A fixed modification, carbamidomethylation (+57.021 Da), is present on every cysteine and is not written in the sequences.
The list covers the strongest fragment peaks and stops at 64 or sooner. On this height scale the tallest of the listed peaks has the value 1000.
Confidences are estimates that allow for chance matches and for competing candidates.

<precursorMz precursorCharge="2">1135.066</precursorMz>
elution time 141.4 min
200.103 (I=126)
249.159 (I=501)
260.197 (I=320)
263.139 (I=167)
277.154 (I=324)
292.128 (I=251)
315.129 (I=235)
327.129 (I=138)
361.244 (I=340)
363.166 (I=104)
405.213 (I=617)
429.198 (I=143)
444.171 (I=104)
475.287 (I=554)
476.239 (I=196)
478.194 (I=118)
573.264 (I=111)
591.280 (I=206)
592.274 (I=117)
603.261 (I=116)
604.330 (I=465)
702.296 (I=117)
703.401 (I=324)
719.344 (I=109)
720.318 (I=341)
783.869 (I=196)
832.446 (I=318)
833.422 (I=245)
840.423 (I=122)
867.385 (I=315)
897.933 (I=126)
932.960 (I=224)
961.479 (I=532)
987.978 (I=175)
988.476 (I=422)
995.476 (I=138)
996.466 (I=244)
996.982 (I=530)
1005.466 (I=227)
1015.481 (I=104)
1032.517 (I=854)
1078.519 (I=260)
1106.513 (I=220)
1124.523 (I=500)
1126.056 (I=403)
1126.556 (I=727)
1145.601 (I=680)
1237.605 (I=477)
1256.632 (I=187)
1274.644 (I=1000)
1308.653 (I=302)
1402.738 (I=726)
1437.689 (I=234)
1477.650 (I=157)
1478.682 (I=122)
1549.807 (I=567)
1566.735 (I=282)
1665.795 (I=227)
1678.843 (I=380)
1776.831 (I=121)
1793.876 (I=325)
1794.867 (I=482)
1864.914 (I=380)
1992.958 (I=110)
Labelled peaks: 1274.644 = y11+ | 1032.517 = y9+ | 1126.556 = p-NH3++ | 1402.738 = y12+ | 1145.601 = y10+ | 405.213 = b3+ | 1549.807 = y13+ | 475.287 = y4+ | 961.479 = y8+ | 996.982 = y17++ | 249.159 = a2+ | 1124.523 = b9+ | 1794.867 = y15+ 13C | 1237.605 = b10+ | 604.330 = y5+ | 988.476 = y17-NH3++ | 1126.056 = p-H2O++ | 1678.843 = y14+ | 1864.914 = y16+ | 720.318 = b6+ | 361.244 = y3+ | 1793.876 = y15+ | 703.401 = y6+ | 277.154 = b2+ | 260.197 = y2+ | 832.446 = y7+ | 867.385 = b7+ | 1308.653 = b11+ | 1566.735 = b13+ | 1078.519 = y18++ | 292.128 = YQ internal | 996.466 = b17-H2O++ | 315.129 = QAD internal | 1437.689 = b12+ | 1665.795 = b14+ | 1005.466 = b17++ | 932.960 = y16++ | 1106.513 = b9-H2O+ | 591.280 = b5+ | 783.869 = b13++ | 1256.632 = y11-H2O+ | 987.978 = y17-H2O++ | 429.198 = AEEV internal | 995.476 = b8+ | 897.933 = b15++ | 200.103 = QA internal | 1776.831 = b15-H2O+ | 478.194 = YQAD internal | 573.264 = b5-H2O+ | 1992.958 = y17+ | 719.344 = b12++ | 363.166 = YQA internal | 1015.481 = y9-NH3+ | 444.171 = QADE internal
Likeliest peptide: LYQADEFKELAEEVENTIK
Estimated confidence: 0.99
Modified residues: none
Molecular formula: C101H157N23O36
Monoisotopic mass: 2268.1162 Da
Matched intensity: 92%
Cleavages seen: 17 of 18
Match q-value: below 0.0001
Taxon: Aquifex aeolicus
Measured neutral mass: 2268.117 Da
Residues whose order the peaks leave open: I18-K19

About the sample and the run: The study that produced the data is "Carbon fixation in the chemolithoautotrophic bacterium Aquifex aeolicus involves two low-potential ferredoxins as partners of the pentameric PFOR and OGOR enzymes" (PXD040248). This sample is of Aquifex aeolicus origin. Sample conditions: strain: VF5; material: cells; medium: SME mineral medium with thiosulfate under H2/CO2; time: late exponential phase; extract: total protein extract (5% SDS), S-Trap digestion. Proteins were cut into peptides with trypsin. Instrument: Q Exactive; fragmentation: HCD.